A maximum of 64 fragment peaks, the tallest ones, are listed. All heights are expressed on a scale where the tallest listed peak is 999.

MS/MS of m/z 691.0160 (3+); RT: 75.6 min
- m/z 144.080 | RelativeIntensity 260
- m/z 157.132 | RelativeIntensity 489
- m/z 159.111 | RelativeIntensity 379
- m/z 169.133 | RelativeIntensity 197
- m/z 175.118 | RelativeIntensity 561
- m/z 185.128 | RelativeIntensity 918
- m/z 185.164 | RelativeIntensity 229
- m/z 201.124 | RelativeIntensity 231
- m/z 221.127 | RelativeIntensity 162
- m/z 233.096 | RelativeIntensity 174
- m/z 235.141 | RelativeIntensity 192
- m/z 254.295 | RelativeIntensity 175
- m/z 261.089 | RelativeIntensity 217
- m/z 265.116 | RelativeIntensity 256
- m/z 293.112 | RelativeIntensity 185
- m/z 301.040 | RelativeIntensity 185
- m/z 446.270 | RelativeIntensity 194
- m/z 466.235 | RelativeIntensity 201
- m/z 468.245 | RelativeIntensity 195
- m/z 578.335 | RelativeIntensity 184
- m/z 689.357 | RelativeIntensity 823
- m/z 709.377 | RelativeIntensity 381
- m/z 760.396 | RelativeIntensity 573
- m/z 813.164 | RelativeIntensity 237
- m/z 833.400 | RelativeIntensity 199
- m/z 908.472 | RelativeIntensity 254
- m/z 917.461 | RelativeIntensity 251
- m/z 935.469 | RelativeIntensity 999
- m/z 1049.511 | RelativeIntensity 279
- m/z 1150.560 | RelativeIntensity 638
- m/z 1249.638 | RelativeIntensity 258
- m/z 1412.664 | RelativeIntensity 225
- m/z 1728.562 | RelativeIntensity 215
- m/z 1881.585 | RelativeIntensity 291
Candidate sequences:
1) IALTMEYVTNPEMGAFKR | 0.90
Modified residues: none | Calculated monoisotopic mass: 2070.0278 Da | Precursor mass error: -0.8 ppm | Matched intensity: 55% | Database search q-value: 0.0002 | Organism: Nitrospira moscoviensis | Measured neutral mass: 2070.026 Da | Order not fixed by the main ion series: I1-A2, L3-Y7, P11-E12, G14-K17
Fragment ions:
- m/z 144.080 | RelativeIntensity 260 | annotation ?
- m/z 157.132 | RelativeIntensity 489 | annotation a2
- m/z 159.111 | RelativeIntensity 379 | annotation ?
- m/z 169.133 | RelativeIntensity 197 | annotation ?
- m/z 175.118 | RelativeIntensity 561 | annotation y1
- m/z 185.128 | RelativeIntensity 918 | annotation b2
- m/z 185.164 | RelativeIntensity 229 | annotation ?
- m/z 201.124 | RelativeIntensity 231 | annotation int VT
- m/z 221.127 | RelativeIntensity 162 | annotation ?
- m/z 233.096 | RelativeIntensity 174 | annotation int TM
- m/z 235.141 | RelativeIntensity 192 | annotation ?
- m/z 254.295 | RelativeIntensity 175 | annotation ?
- m/z 261.089 | RelativeIntensity 217 | annotation int ME
- m/z 265.116 | RelativeIntensity 256 | annotation int EY-CO
- m/z 293.112 | RelativeIntensity 185 | annotation int EY
- m/z 301.040 | RelativeIntensity 185 | annotation ?
- m/z 446.270 | RelativeIntensity 194 | annotation ?
- m/z 466.235 | RelativeIntensity 201 | annotation ?
- m/z 468.245 | RelativeIntensity 195 | annotation y8 2+
- m/z 578.335 | RelativeIntensity 184 | annotation y5
- m/z 689.357 | RelativeIntensity 823 | annotation ?
- m/z 709.377 | RelativeIntensity 381 | annotation y6
- m/z 760.396 | RelativeIntensity 573 | annotation ?
- m/z 813.164 | RelativeIntensity 237 | annotation ?
- m/z 833.400 | RelativeIntensity 199 | annotation ?
- m/z 908.472 | RelativeIntensity 254 | annotation ?
- m/z 917.461 | RelativeIntensity 251 | annotation y8-H2O
- m/z 935.469 | RelativeIntensity 999 | annotation y8
- m/z 1049.511 | RelativeIntensity 279 | annotation y9
- m/z 1150.560 | RelativeIntensity 638 | annotation y10
- m/z 1249.638 | RelativeIntensity 258 | annotation y11
- m/z 1412.664 | RelativeIntensity 225 | annotation ?
- m/z 1728.562 | RelativeIntensity 215 | annotation ?
- m/z 1881.585 | RelativeIntensity 291 | annotation ?

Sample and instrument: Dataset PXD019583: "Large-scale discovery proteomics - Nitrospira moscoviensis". The analysed material came from Nitrospira moscoviensis. Conditions of this sample: run type: fraction series; strain: M-1; genome: NZ_CP011801.1; material: cells; medium: NOB mineral salts medium with nitrite; setting: membrane bioreactor, steady state; extract: soluble protein fraction, high pH reversed-phase fractionated; fraction: high pH fraction 7. Protease: trypsin. Recorded on Q Exactive.